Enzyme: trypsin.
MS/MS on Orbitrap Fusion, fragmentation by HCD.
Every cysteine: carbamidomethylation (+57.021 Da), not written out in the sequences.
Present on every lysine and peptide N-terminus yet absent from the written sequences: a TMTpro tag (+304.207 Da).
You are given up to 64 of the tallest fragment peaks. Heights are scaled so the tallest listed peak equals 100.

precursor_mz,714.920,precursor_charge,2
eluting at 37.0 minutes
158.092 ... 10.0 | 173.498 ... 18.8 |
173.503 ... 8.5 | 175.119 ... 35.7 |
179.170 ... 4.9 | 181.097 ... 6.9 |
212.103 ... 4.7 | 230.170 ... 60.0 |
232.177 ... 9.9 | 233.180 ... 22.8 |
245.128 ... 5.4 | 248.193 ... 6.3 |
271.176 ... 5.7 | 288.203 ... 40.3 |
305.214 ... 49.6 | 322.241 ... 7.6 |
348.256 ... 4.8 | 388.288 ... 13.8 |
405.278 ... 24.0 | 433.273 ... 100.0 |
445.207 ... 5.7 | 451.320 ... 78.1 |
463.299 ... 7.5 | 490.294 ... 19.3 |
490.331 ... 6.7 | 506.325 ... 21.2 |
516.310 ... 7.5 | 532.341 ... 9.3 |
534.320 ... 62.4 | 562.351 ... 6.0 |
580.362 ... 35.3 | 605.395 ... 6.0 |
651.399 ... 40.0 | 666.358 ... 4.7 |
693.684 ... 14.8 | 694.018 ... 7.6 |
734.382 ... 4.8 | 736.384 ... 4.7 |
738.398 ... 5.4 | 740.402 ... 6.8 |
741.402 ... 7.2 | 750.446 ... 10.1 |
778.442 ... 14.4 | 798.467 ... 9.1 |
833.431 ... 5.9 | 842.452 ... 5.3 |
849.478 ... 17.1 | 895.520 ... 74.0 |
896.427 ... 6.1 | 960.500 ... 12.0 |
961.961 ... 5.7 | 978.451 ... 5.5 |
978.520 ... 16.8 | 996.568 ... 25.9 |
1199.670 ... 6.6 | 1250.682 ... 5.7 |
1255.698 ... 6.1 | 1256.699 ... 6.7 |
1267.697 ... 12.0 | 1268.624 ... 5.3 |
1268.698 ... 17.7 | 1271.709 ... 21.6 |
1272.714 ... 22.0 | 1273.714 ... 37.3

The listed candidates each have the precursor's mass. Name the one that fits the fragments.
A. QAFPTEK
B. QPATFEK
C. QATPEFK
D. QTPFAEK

Candidate D. Totals of matched b and y ions: 6 for A, 6 for B, 4 for C and 11 for D.

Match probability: 99%
What each peak is: 245.128 is int(PF), 305.214 is whole tag, 405.278 is a1, 433.273 is b1, 445.207 is int(PFAE), 451.320 is y1, 506.325 is a2, 516.310 is b2-H2O, 534.320 is b2, 562.351 is y2-H2O, 580.362 is y2, 651.399 is y3, 750.446 is a4, 778.442 is b4, 798.467 is y4, 849.478 is b5, 895.520 is y5, 978.520 is b6, 996.568 is y6